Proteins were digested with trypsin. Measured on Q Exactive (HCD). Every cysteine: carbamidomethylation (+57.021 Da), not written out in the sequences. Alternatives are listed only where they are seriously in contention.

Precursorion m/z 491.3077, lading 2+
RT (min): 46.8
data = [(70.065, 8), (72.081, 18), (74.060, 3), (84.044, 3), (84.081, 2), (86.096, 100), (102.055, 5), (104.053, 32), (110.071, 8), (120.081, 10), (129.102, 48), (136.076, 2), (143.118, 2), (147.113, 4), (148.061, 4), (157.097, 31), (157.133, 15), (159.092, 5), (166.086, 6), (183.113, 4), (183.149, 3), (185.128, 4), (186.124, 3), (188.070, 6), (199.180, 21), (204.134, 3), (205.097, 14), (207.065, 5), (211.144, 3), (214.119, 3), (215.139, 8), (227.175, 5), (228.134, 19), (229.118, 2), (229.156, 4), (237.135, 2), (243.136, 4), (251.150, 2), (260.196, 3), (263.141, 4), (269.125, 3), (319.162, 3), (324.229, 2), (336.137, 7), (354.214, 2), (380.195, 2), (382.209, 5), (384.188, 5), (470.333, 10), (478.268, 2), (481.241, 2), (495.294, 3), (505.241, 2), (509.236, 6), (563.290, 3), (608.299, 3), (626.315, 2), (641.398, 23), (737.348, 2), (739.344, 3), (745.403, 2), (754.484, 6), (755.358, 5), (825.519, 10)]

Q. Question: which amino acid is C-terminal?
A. K, lysine.

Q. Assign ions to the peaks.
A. y1 +K = 147.113, y2 +L = 260.196, y4 +PL = 470.333, y6 +GN = 641.398, y7 +I = 754.484, y8 +A = 825.519, b2 +GV = 157.097, b3 +A = 228.134, a2 = 129.102, int(AI-CO) = 157.133, int(PL-CO) = 183.149, int(AI) = 185.128, int(LL-CO) = 199.180, int(PL) = 211.144, int(LL) = 227.175, int(GNP) = 269.125, int(PLL) = 324.229, int(IGNP) = 382.209, Imm-P = 70.065, Imm-V = 72.081, Imm-K-NH3 = 84.081, Imm-L/I = 86.096

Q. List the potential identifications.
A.
* GVAIGNPLLK - 0.99